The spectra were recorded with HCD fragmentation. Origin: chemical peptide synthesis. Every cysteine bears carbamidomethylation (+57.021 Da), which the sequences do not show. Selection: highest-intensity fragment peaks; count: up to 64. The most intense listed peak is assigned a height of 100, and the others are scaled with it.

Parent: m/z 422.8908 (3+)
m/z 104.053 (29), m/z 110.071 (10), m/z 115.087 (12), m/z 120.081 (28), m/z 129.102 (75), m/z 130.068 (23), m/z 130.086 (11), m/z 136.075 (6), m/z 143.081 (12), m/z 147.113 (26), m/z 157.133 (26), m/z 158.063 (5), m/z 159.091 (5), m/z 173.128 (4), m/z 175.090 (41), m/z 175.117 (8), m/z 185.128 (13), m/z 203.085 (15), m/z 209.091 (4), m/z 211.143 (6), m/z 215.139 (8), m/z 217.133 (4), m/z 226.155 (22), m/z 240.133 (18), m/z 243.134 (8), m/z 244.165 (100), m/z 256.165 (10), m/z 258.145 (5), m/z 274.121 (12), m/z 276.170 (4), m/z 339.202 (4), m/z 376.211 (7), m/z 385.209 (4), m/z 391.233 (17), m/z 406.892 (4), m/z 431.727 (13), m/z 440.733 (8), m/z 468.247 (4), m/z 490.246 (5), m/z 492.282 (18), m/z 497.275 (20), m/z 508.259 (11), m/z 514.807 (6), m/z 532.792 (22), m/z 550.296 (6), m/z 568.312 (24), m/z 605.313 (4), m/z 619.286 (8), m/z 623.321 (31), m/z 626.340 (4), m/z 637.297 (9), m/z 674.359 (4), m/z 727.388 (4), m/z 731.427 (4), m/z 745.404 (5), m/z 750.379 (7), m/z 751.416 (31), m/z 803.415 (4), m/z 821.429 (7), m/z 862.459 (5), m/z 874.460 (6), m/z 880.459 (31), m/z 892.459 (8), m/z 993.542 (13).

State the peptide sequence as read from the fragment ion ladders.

The uncharged mass of the precursor at m/z 422.8908 (3+) is 1265.651 Da.

y ladder, read from the C-terminal end, beginning with water plus a proton (19.018):
y1 147.113: +128.095 = K
y2 244.165: +97.052 = P
y3 391.233: +147.068 = F
y4 492.282: +101.049 = T
y5 623.321: +131.039 = M
y6 751.416: +128.095 = K
y7 880.459: +129.043 = E
y8 993.542: +113.083 = L/I
MH+ exceeds the last y ion by 273.12, corresponding to a gap that fits C(+57.02) + L/I, or S + W (order open)

The b series goes from the N-terminus, and its starting value is a proton (1.007):
b2 203.085: +202.078 = a gap that fits A + M, or D + S, or T + T (order open)
b3 274.121: +71.036 = A

Sequence with mass gaps: {202.078}ALEKMTFPK. I and L are not distinguished.

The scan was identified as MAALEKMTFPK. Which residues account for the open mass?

202.078 Da is MA, whose residues add up to 202.078.
Calculated mass 1265.651 Da; observed 1265.651 Da.

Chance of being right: 99%
Fragment annotation: Imm-M at 104.05; internal AA-CO at 115.09; Imm-F at 120.08; y1-H2O at 129.10; y1-NH3 at 130.09; internal AA at 143.08; y1 at 147.11; internal AL-CO at 157.13; a2 at 175.09; internal AL at 185.13; b2 at 203.09; internal LE-CO at 215.14; y2-H2O at 226.16; internal EK-H2O at 240.13; internal LE at 243.13; y2 at 244.17; internal AAL at 256.17; internal EK at 258.15; b3 at 274.12; y6++ at 376.21; internal AALE at 385.21; y3 at 391.23; y7-H2O++ at 431.73; y7++ at 440.73; y4 at 492.28; y8++ at 497.28; internal KMTF at 508.26; y9++ at 532.79; y10++ at 568.31; y5-H2O at 605.31; y5 at 623.32; y6 at 751.42; y7 at 880.46; y8 at 993.54